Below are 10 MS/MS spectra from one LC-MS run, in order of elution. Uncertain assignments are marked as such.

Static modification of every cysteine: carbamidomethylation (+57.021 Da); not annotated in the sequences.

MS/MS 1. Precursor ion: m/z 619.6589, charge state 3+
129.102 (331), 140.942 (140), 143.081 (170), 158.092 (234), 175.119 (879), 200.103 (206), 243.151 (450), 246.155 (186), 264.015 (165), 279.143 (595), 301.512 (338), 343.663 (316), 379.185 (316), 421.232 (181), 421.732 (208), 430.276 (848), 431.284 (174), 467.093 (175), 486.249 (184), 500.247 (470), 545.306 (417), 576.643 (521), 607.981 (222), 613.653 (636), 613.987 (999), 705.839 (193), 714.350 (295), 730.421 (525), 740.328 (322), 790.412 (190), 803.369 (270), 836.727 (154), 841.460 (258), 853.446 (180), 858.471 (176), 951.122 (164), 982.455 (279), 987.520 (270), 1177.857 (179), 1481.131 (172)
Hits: none found
Observed mass: 1855.955 Da

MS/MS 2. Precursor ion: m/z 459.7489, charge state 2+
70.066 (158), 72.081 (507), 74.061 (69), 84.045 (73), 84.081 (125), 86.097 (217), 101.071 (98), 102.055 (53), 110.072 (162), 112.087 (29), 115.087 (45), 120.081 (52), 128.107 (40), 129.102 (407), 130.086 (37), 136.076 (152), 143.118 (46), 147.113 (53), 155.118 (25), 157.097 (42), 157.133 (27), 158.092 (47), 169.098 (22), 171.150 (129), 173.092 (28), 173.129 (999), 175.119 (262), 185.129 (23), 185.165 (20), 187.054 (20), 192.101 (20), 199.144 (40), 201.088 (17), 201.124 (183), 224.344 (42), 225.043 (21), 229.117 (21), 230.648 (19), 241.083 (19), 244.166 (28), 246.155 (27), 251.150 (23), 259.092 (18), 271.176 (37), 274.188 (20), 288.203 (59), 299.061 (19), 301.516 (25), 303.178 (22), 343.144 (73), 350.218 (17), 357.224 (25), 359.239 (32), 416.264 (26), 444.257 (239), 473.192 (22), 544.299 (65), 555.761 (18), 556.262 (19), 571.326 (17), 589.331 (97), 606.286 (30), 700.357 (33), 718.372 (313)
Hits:
- TVEETALR - 95%
Formula: C38H67N11O15; Explained intensity: 56%; Backbone bonds with an ion: 6 of 7; Observed mass: 917.483 Da; Order not shown by the fragments: T1-V2
Labelled peaks: y1+ = 175.119 | y2+ = 288.203 | y3+ = 359.239 | y4++ = 230.648 | y5+ = 589.331 | y6+ = 718.372 | b2+ = 201.124 | y1-NH3+ = 158.092 | y2-NH3+ = 271.176 | y5-H2O+ = 571.326 | y6-H2O+ = 700.357 | a1+ = 74.061 | a2+ = 173.129 | internal AL-CO = 157.133 | internal TA = 173.092 | internal AL = 185.129 | internal VE = 229.117 | internal EE-H2O = 241.083 | internal EE = 259.092 | V immonium = 72.081 | E-H2O immonium = 84.045 | L/I immonium = 86.097 | E immonium = 102.055 | R-NH3 immonium = 112.087

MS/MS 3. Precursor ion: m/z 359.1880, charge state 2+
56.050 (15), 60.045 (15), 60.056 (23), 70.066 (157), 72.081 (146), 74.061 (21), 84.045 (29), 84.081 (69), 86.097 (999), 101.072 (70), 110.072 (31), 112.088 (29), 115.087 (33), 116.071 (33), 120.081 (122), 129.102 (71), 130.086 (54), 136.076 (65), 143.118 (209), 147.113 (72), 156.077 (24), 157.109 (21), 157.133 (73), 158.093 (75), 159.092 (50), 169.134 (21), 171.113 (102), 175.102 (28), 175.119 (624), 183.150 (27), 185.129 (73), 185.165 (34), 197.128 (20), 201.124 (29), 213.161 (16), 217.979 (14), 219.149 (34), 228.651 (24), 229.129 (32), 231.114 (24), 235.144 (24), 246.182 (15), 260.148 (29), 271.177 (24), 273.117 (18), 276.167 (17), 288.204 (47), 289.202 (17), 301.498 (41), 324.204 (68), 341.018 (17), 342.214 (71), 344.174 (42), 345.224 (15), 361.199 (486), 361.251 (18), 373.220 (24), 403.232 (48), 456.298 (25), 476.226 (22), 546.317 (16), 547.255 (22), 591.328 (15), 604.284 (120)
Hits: unassigned
Observed mass: 716.361 Da

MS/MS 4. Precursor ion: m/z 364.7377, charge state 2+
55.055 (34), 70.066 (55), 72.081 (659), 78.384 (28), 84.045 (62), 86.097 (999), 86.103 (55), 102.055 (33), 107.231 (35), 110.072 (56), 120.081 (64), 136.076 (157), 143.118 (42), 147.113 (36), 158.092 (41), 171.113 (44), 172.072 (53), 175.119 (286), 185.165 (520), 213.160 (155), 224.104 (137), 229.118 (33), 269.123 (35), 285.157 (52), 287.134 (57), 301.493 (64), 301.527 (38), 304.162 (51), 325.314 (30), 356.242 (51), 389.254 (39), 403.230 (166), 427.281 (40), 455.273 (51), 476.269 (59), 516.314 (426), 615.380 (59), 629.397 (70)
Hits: no reliable match
Observed mass: 727.461 Da

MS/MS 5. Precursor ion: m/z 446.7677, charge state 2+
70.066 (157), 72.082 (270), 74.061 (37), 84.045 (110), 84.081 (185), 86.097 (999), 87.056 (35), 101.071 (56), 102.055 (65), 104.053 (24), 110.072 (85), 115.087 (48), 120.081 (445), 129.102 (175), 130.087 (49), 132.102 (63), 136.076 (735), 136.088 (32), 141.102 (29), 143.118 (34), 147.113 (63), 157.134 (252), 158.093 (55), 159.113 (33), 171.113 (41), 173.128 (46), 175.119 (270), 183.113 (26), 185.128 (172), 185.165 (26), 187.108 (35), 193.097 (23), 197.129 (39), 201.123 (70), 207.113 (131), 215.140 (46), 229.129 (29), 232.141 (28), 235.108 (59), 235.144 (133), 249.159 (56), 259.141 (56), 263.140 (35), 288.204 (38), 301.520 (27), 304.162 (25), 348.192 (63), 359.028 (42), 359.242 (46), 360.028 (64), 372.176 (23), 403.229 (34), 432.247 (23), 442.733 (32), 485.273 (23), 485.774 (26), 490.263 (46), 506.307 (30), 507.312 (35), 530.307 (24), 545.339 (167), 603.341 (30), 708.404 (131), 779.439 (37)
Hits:
- LAYVGITR - 45%
Observed mass: 891.521 Da
Labelled peaks: y1+ = 175.119 | y5+ = 545.339 | y6+ = 708.404 | y7+ = 779.439 | b2+ = 185.128 | b3+ = 348.192 | y1-NH3+ = 158.093 | y2-NH3+ = 259.141 | a2+ = 157.134 | internal GI-CO = 143.118 | internal GI = 171.113 | internal IT-H2O = 197.129 | internal AY-CO = 207.113 | internal IT = 215.140 | internal AY = 235.108 | internal YV-CO = 235.144 | internal YV = 263.140 | V immonium = 72.082 | T immonium = 74.061 | L/I immonium = 86.097 | Y immonium = 136.076

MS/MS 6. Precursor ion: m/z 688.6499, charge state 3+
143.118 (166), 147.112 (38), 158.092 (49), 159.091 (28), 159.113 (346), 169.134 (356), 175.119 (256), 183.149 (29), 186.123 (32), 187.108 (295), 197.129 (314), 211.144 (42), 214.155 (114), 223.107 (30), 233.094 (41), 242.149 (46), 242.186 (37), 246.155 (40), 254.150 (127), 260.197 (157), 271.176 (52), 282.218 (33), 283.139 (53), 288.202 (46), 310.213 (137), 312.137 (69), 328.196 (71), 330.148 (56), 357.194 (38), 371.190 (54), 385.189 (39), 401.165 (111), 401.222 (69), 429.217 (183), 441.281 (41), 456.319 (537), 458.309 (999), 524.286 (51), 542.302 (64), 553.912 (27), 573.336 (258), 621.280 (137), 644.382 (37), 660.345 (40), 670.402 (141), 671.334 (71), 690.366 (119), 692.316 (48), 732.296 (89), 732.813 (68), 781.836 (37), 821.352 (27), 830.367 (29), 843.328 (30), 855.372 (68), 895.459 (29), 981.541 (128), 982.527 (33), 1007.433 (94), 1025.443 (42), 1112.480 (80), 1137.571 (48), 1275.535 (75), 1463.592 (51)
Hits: unassigned
Observed mass: 2062.928 Da

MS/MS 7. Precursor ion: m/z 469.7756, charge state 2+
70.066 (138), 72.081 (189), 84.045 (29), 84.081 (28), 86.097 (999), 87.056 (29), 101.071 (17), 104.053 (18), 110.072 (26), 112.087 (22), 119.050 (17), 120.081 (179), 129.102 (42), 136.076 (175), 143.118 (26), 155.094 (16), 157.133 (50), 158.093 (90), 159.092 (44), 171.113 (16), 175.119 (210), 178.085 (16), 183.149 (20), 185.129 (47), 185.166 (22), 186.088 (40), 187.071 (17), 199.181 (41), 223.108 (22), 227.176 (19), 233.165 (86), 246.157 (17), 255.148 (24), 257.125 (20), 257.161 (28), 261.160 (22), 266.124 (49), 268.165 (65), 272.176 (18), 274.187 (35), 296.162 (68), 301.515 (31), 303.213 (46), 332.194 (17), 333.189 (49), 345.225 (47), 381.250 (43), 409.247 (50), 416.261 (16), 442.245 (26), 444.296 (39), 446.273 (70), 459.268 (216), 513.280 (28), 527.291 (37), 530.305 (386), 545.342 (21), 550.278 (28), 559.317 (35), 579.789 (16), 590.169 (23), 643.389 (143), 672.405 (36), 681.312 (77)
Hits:
- [Gln->pyro-Glu]-QALAAGVVAR - 45%
- HLIETAVR - 5%
Another sequence also explains some of the peaks.
Observed mass: 937.537 Da
Labelled peaks (top candidate): y1+ = 175.119 | y2+ = 246.157 | y3+ = 345.225 | y4+ = 444.296 | y7+ = 643.389 | b3+ = 296.162 | y1-NH3+ = 158.093 | a1+ = 84.045 | a3+ = 268.165 | internal VA-CO = 143.118 | internal AL-CO = 157.133 | internal VA = 171.113 | internal AL = 185.129 | V immonium = 72.081 | L/I immonium = 86.097 | Q immonium = 101.071 | R-NH3 immonium = 112.087

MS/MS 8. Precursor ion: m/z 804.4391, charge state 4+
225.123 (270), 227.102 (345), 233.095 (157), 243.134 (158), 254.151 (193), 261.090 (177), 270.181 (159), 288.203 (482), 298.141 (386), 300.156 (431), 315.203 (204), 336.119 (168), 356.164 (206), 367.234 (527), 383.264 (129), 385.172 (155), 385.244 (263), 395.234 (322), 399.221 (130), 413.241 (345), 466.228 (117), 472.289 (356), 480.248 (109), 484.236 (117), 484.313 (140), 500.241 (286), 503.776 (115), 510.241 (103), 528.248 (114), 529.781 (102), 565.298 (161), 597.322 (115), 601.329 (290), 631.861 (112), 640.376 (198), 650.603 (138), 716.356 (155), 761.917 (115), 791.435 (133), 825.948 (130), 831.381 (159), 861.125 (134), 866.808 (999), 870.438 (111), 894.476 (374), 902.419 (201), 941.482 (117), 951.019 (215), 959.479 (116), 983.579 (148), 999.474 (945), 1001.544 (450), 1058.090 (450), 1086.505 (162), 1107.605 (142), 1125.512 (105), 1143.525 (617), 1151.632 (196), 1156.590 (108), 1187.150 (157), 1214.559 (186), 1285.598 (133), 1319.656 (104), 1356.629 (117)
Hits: unidentified
Observed mass: 3213.727 Da
Seems to contain ions of: EMLATLTGAAVAAAGSPADDEPISR/3 at m/z 805.40, with b2+ = 261.090 | y4+ = 472.289 | y5+ = 601.329 | y6+ = 716.356 | y7+ = 831.381 | y8+ = 902.419 | y9+ = 999.474 | y10+ = 1086.505 | y11+ = 1143.525 | y12+ = 1214.559 | y13+ = 1285.598

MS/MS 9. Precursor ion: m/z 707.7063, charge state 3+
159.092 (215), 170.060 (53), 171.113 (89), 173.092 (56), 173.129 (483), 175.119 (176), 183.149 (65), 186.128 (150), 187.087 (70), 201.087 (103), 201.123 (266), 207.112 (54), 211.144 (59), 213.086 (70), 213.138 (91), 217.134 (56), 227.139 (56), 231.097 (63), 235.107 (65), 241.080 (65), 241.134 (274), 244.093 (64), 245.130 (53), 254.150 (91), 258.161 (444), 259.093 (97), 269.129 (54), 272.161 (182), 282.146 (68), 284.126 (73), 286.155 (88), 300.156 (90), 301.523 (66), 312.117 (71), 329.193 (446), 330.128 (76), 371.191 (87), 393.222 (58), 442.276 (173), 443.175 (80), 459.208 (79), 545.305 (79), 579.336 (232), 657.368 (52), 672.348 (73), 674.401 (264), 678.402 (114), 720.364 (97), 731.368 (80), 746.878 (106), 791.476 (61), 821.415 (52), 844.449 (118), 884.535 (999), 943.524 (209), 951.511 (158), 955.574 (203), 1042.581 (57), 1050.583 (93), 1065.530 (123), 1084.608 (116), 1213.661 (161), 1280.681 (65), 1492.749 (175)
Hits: no peptide assigned
Observed mass: 2120.097 Da
Seems to contain ions of: TVEEAPLPALFAR/2 at m/z 707.39, with y1+ = 175.119 | b2+ = 201.123 | y3+ = 393.222 | b4+ = 459.208 | y6+ = 674.401 | y8+ = 884.535 | y9+ = 955.574 | y10+ = 1084.608 | y11+ = 1213.661

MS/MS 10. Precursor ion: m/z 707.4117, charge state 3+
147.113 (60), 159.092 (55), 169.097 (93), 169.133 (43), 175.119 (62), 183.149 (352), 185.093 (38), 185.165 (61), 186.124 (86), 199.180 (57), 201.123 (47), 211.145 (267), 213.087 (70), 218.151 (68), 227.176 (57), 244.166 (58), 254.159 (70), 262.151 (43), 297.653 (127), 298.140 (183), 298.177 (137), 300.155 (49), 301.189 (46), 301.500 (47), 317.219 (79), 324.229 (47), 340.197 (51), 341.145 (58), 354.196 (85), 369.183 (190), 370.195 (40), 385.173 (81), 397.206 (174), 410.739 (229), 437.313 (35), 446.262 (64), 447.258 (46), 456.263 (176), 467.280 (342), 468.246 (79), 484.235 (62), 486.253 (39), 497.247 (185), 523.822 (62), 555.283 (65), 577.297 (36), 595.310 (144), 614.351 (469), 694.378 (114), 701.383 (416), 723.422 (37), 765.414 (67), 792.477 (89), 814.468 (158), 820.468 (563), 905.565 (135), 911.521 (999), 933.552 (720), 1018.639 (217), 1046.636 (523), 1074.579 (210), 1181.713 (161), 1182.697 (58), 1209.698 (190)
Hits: unassigned
Observed mass: 2119.213 Da

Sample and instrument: Sampled organism(s): Streptomyces peucetius subsp. caesius. The proteins had been digested by trypsin. Instrument: Q Exactive HF, HCD.